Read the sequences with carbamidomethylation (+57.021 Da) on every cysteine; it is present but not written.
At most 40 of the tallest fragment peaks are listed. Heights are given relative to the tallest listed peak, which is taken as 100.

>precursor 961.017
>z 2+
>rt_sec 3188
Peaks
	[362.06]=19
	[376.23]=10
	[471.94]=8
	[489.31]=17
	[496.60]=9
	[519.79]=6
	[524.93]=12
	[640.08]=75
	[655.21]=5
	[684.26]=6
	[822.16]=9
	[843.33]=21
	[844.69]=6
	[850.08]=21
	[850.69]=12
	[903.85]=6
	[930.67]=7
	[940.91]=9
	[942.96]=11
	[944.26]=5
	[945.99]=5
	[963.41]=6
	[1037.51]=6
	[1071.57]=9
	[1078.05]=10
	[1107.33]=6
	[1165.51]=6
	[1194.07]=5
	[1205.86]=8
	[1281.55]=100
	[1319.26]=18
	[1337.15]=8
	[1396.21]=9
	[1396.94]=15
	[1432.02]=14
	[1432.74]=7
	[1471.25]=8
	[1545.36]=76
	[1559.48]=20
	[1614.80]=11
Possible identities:
1) [-17.0265]-QHIYDPLIDQLLLSNR (confident)
PTMs: cyclisation to pyroglutamate on the N-terminus
Share of listed intensity explained: 71%
Bonds covered: 9 of 15
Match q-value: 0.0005
Measured neutral mass: 1920.019 Da
Residues the ladder does not order: Q1-I3, P6-L7, Q10-L11, S14-R16
Annotated peaks: 1281.55 (y11+), 1545.36 (b13+), 640.08 (b5+), 843.33 (y7+), 850.08 (b7+), 1559.48 (y13+), 362.06 (b3+), 1319.26 (b11+), 489.31 (y4+), 524.93 (b4+), 1614.80 (b14-H2O+), 376.23 (y3+), 1071.57 (y9+), 822.16 (a7+), 471.94 (y4-NH3+), 1432.74 (b12+), 963.41 (b8+)

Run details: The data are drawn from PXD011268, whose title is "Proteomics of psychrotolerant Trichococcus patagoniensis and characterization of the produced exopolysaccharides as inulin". This sample is of Trichococcus patagoniensis origin. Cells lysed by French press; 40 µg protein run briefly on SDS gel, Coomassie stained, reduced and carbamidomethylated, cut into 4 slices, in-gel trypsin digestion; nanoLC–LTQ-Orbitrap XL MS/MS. Sample conditions: strain: DSM 18806T; material: cells; treatment: growth at 30 °C; extract: French press lysate, in-gel tryptic digest; fraction: gel slice b. The protease here was trypsin. Fragmentation: CID. Fragment tolerance: 0.5 m/z.